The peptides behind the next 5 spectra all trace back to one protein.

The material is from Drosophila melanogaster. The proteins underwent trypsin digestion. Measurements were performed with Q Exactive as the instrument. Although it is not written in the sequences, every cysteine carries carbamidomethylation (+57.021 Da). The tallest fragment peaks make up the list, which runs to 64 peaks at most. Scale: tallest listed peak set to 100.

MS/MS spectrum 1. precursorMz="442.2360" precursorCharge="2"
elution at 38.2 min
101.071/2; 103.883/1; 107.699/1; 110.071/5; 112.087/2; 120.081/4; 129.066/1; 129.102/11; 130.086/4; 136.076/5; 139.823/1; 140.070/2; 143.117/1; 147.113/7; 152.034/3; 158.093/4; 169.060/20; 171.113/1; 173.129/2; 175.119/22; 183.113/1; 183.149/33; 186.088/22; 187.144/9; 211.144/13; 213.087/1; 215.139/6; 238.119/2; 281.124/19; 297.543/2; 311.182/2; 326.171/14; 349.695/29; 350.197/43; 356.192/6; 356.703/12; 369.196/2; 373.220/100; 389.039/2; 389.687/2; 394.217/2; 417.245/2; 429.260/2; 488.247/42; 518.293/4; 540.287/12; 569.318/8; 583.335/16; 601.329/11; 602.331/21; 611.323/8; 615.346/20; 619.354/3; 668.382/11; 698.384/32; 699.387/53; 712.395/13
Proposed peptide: ANPLDPTR
Assignment confidence: confident, 99%
Identified fragments:
101.071/2 [none]; 103.883/1 [none]; 107.699/1 [none]; 110.071/5 [none]; 112.087/2 [Imm-R-17]; 120.081/4 [none]; 129.066/1 [none]; 129.102/11 [none]; 130.086/4 [none]; 136.076/5 [none]; 139.823/1 [none]; 140.070/2 [none]; 143.117/1 [none]; 147.113/7 [none]; 152.034/3 [none]; 158.093/4 [a2]; 169.060/20 [b2-17]; 171.113/1 [none]; 173.129/2 [none]; 175.119/22 [y1]; 183.113/1 [none]; 183.149/33 [internal PL-28]; 186.088/22 [b2]; 187.144/9 [none]; 211.144/13 [internal PL]; 213.087/1 [internal DP]; 215.139/6 [none]; 238.119/2 [none]; 281.124/19 [none]; 297.543/2 [none]; 311.182/2 [none]; 326.171/14 [internal PLD]; 349.695/29 [y6^2]; 350.197/43 [none]; 356.192/6 [y3-17]; 356.703/12 [none]; 369.196/2 [none]; 373.220/100 [y3]; 389.039/2 [none]; 389.687/2 [none]; 394.217/2 [none]; 417.245/2 [none]; 429.260/2 [none]; 488.247/42 [y4]; 518.293/4 [none]; 540.287/12 [none]; 569.318/8 [none]; 583.335/16 [none]; 601.329/11 [y5]; 602.331/21 [none]; 611.323/8 [none]; 615.346/20 [none]; 619.354/3 [none]; 668.382/11 [none]; 698.384/32 [y6]; 699.387/53 [none]; 712.395/13 [none]
Probably mixed in: RPGTQAPPTLER (3+), giving b3 311.182, y3 417.245, y4 518.293, b5 540.287, b6 611.323, y5 615.346, y6 712.395

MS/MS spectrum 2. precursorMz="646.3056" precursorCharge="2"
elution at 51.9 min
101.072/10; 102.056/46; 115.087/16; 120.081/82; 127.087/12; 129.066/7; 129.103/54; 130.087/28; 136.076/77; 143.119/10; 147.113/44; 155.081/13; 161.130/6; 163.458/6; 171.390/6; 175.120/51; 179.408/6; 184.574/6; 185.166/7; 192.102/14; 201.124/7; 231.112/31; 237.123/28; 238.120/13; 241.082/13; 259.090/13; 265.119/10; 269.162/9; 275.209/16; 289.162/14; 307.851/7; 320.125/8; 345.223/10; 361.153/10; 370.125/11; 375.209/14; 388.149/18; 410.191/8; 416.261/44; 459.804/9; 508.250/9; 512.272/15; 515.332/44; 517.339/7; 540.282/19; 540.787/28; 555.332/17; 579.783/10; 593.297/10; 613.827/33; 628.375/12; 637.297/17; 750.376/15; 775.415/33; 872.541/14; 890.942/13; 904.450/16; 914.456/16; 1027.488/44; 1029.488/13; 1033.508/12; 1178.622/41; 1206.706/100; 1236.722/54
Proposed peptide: [Gln->pyro-Glu]-QFEEEEELKK
Assignment confidence: confident, 99%
Identified fragments:
101.072/10 [Imm-Q]; 102.056/46 [Imm-E]; 115.087/16 [none]; 120.081/82 [Imm-F]; 127.087/12 [none]; 129.066/7 [none]; 129.103/54 [y1-18]; 130.087/28 [y1-17]; 136.076/77 [none]; 143.119/10 [none]; 147.113/44 [y1]; 155.081/13 [none]; 161.130/6 [none]; 163.458/6 [none]; 171.390/6 [none]; 175.120/51 [none]; 179.408/6 [none]; 184.574/6 [none]; 185.166/7 [none]; 192.102/14 [none]; 201.124/7 [none]; 231.112/31 [a2]; 237.123/28 [none]; 238.120/13 [none]; 241.082/13 [none]; 259.090/13 [none]; 265.119/10 [none]; 269.162/9 [none]; 275.209/16 [y2]; 289.162/14 [none]; 307.851/7 [none]; 320.125/8 [none]; 345.223/10 [none]; 361.153/10 [none]; 370.125/11 [none]; 375.209/14 [none]; 388.149/18 [b3]; 410.191/8 [none]; 416.261/44 [none]; 459.804/9 [none]; 508.250/9 [y8-18^2]; 512.272/15 [none]; 515.332/44 [none]; 517.339/7 [y4]; 540.282/19 [none]; 540.787/28 [none]; 555.332/17 [none]; 579.783/10 [none]; 593.297/10 [none]; 613.827/33 [none]; 628.375/12 [y5-18]; 637.297/17 [p-18^2]; 750.376/15 [none]; 775.415/33 [y6]; 872.541/14 [none]; 890.942/13 [none]; 904.450/16 [y7]; 914.456/16 [none]; 1027.488/44 [none]; 1029.488/13 [none]; 1033.508/12 [y8]; 1178.622/41 [none]; 1206.706/100 [none]; 1236.722/54 [none]

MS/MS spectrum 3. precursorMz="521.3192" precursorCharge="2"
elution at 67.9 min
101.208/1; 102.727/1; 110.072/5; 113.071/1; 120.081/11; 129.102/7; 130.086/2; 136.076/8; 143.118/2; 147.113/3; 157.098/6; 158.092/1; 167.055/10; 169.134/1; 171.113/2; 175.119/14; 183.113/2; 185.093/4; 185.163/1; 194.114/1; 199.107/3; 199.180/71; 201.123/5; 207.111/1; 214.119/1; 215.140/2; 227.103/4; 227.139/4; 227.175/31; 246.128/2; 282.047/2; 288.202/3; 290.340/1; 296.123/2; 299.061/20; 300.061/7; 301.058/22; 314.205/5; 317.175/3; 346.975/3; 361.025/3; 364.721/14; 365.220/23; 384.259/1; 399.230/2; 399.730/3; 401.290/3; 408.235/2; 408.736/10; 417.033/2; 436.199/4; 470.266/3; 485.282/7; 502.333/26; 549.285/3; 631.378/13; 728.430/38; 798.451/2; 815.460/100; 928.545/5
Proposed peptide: LISPETLLR
Assignment confidence: confident, 99%
Identified fragments:
101.208/1 [none]; 102.727/1 [none]; 110.072/5 [none]; 113.071/1 [none]; 120.081/11 [none]; 129.102/7 [none]; 130.086/2 [none]; 136.076/8 [none]; 143.118/2 [none]; 147.113/3 [none]; 157.098/6 [internal SP-28]; 158.092/1 [y1-17]; 167.055/10 [none]; 169.134/1 [none]; 171.113/2 [none]; 175.119/14 [y1]; 183.113/2 [internal IS-18]; 185.093/4 [internal SP]; 185.163/1 [none]; 194.114/1 [none]; 199.107/3 [internal PE-28]; 199.180/71 [a2]; 201.123/5 [internal IS]; 207.111/1 [none]; 214.119/1 [none]; 215.140/2 [internal TL]; 227.103/4 [internal PE]; 227.139/4 [none]; 227.175/31 [b2]; 246.128/2 [none]; 282.047/2 [none]; 288.202/3 [y2]; 290.340/1 [none]; 296.123/2 [none]; 299.061/20 [none]; 300.061/7 [none]; 301.058/22 [none]; 314.205/5 [b3]; 317.175/3 [none]; 346.975/3 [none]; 361.025/3 [none]; 364.721/14 [y6^2]; 365.220/23 [none]; 384.259/1 [y3-17]; 399.230/2 [y7-18^2]; 399.730/3 [none]; 401.290/3 [y3]; 408.235/2 [y7^2]; 408.736/10 [none]; 417.033/2 [none]; 436.199/4 [none]; 470.266/3 [none]; 485.282/7 [none]; 502.333/26 [y4]; 549.285/3 [none]; 631.378/13 [y5]; 728.430/38 [y6]; 798.451/2 [none]; 815.460/100 [y7]; 928.545/5 [y8]

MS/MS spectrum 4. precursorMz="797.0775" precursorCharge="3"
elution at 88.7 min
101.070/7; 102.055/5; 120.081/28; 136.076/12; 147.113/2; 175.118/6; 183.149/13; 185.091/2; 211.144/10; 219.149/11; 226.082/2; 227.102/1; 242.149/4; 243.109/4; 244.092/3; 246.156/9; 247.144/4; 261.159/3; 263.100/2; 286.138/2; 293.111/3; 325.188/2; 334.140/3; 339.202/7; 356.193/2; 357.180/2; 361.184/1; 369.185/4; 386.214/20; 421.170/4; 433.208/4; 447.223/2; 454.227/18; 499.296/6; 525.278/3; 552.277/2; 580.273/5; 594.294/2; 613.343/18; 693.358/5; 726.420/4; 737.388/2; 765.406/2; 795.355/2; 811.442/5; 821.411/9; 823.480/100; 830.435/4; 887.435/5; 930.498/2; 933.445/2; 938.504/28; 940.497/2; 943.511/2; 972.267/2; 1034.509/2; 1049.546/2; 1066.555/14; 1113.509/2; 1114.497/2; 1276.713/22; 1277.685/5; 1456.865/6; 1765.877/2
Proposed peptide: FVADFIQYEPLQDPINLPNR
Assignment confidence: confident, 99%
Identified fragments:
101.070/7 [Imm-Q]; 102.055/5 [Imm-E]; 120.081/28 [Imm-F]; 136.076/12 [Imm-Y]; 147.113/2 [none]; 175.118/6 [y1]; 183.149/13 [internal PL-28]; 185.091/2 [none]; 211.144/10 [internal PL]; 219.149/11 [a2]; 226.082/2 [none]; 227.102/1 [internal EP]; 242.149/4 [internal IQ]; 243.109/4 [none]; 244.092/3 [internal QD]; 246.156/9 [none]; 247.144/4 [b2]; 261.159/3 [internal FI]; 263.100/2 [internal DF]; 286.138/2 [internal VAD]; 293.111/3 [internal YE]; 325.188/2 [internal PIN]; 334.140/3 [internal ADF]; 339.202/7 [internal PLQ]; 356.193/2 [none]; 357.180/2 [none]; 361.184/1 [none]; 369.185/4 [y3-17]; 386.214/20 [y3]; 421.170/4 [internal QYE]; 433.208/4 [b4]; 447.223/2 [internal ADFI]; 454.227/18 [internal PLQD]; 499.296/6 [y4]; 525.278/3 [y9-17^2]; 552.277/2 [a5]; 580.273/5 [b5]; 594.294/2 [none]; 613.343/18 [y5]; 693.358/5 [b6]; 726.420/4 [y6]; 737.388/2 [none]; 765.406/2 [none]; 795.355/2 [none]; 811.442/5 [none]; 821.411/9 [b7]; 823.480/100 [y7]; 830.435/4 [none]; 887.435/5 [none]; 930.498/2 [none]; 933.445/2 [none]; 938.504/28 [y8]; 940.497/2 [none]; 943.511/2 [none]; 972.267/2 [none]; 1034.509/2 [none]; 1049.546/2 [y9-17]; 1066.555/14 [y9]; 1113.509/2 [b9]; 1114.497/2 [none]; 1276.713/22 [y11]; 1277.685/5 [none]; 1456.865/6 [none]; 1765.877/2 [none]

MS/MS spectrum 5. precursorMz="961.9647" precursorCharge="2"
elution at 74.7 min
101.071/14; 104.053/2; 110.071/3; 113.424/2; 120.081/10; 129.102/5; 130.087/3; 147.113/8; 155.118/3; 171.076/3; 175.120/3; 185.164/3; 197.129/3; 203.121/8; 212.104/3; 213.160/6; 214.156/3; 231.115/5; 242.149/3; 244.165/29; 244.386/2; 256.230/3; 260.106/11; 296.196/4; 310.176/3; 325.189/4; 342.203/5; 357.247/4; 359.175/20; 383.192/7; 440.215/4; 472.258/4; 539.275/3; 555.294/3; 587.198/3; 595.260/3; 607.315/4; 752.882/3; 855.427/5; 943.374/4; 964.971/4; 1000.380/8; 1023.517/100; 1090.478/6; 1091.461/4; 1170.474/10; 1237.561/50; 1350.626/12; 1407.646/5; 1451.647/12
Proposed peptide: VMQLTIFNNDECTIPK
Assignment confidence: fairly confident, 90%
Identified fragments:
101.071/14 [Imm-Q]; 104.053/2 [Imm-M]; 110.071/3 [none]; 113.424/2 [none]; 120.081/10 [Imm-F]; 129.102/5 [y1-18]; 130.087/3 [y1-17]; 147.113/8 [y1]; 155.118/3 [none]; 171.076/3 [none]; 175.120/3 [none]; 185.164/3 [none]; 197.129/3 [none]; 203.121/8 [a2]; 212.104/3 [none]; 213.160/6 [none]; 214.156/3 [none]; 231.115/5 [b2]; 242.149/3 [none]; 244.165/29 [y2]; 244.386/2 [none]; 256.230/3 [none]; 260.106/11 [none]; 296.196/4 [none]; 310.176/3 [none]; 325.189/4 [none]; 342.203/5 [none]; 357.247/4 [y3]; 359.175/20 [b3]; 383.192/7 [none]; 440.215/4 [none]; 472.258/4 [b4]; 539.275/3 [none]; 555.294/3 [b5-18]; 587.198/3 [none]; 595.260/3 [none]; 607.315/4 [none]; 752.882/3 [none]; 855.427/5 [none]; 943.374/4 [none]; 964.971/4 [none]; 1000.380/8 [none]; 1023.517/100 [none]; 1090.478/6 [y9]; 1091.461/4 [none]; 1170.474/10 [none]; 1237.561/50 [y10]; 1350.626/12 [y11]; 1407.646/5 [none]; 1451.647/12 [none]

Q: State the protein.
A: Coiled-coil domain-containing protein lobo (lobo, Q4V516).

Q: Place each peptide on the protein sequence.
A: FVADFIQYEPLQDPINLPNR (166-185), LISPETLLR (186-194), VMQLTIFNNDECTIPK (487-502), ANPLDPTR (674-681), QFEEEEELKK (747-756).

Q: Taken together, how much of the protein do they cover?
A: 63/897 residues (7%).